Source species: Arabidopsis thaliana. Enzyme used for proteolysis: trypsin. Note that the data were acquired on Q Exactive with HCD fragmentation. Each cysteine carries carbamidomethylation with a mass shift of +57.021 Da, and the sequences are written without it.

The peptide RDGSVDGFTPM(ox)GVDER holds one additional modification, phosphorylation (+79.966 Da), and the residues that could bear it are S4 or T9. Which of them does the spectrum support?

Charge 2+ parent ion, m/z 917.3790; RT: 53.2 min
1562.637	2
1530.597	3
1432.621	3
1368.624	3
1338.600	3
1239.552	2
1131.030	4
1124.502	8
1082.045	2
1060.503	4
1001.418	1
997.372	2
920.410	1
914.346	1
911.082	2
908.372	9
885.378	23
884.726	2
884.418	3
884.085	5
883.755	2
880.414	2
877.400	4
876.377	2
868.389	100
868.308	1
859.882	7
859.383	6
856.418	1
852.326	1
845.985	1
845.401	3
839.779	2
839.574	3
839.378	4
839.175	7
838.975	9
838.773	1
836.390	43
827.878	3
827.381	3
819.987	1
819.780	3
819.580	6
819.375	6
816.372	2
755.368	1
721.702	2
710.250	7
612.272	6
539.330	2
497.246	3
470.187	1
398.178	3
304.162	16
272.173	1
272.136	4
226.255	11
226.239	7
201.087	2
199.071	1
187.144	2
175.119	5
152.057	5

The site is S4, and the peptide is written RDGS(ph)VDGFTPM(ox)GVDER. Putting the modification on S4 matches b6 at 710.250, y10 at 1124.502 and y12 at 1338.600; putting it on T9 does not.

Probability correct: 99%
Assignments:
* 175.119 = y1
* 272.136 = b2
* 304.162 = y2
* 398.178 = b4-H3PO4
* 497.246 = b5-H3PO4
* 612.272 = b6-H3PO4
* 710.250 = b6
* 755.368 = y7-CH4SO
* 816.372 = b8-H3PO4
* 819.375 = y7
* 856.418 = y8-CH4SO
* 868.389 = p-H3PO4++
* 885.378 = p-CH4SO++
* 908.372 = p-H2O++
* 914.346 = b8
* 920.410 = y8
* 997.372 = b9-H2O
* 1060.503 = y10-CH4SO
* 1124.502 = y10
* 1239.552 = y11
* 1338.600 = y12
* 1432.621 = b14-H3PO4
* 1530.597 = b14
* 1562.637 = y14